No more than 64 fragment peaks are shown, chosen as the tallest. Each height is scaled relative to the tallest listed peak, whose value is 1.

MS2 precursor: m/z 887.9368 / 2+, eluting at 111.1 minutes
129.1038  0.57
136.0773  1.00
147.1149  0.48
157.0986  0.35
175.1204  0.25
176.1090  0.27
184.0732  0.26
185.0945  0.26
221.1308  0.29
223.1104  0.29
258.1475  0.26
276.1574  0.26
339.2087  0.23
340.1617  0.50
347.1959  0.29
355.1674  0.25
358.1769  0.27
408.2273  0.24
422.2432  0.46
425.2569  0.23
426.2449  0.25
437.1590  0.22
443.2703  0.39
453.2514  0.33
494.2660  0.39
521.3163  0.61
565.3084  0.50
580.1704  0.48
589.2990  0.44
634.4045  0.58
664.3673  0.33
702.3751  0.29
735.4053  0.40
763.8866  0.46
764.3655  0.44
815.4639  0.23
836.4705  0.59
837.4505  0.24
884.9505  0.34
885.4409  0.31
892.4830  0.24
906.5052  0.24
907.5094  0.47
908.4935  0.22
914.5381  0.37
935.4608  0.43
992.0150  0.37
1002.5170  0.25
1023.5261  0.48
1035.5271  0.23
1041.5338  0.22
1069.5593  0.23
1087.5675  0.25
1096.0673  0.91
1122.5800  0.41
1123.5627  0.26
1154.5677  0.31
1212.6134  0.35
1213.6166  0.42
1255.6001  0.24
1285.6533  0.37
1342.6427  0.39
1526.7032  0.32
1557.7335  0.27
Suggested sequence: FTPSSTMMEVFLQEK (almost certain)
Chemical formula: C79H123N17O25S2; Error: +15.4 ppm; Explained intensity: 17%; Cleavages seen: 8 of 14; Protein match: Ubiquitin-associated protein 2-like (UBAP2L, Q14157); Protein's organism: Homo sapiens; Neutral mass: 1773.859 Da
Explained peaks: 147.1149 = y1 +K, 276.1574 = y2 +E, 664.3673 = y5 +FLQ, 892.4830 = y7 +EV, 1023.5261 = y8 +M, 1154.5677 = y9 +M, 1255.6001 = y10 +T, 1342.6427 = y11 +S, 129.1038 = y1-H2O, 258.1475 = y2-H2O, 221.1308 = a2

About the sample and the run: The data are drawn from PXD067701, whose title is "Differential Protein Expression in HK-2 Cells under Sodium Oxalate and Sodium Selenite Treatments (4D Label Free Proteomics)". Sample species: Homo sapiens. Experimental condition: strain: HK-2; material: cells. The protein sample was treated with trypsin for digestion. Setup: Q Exactive, HCD.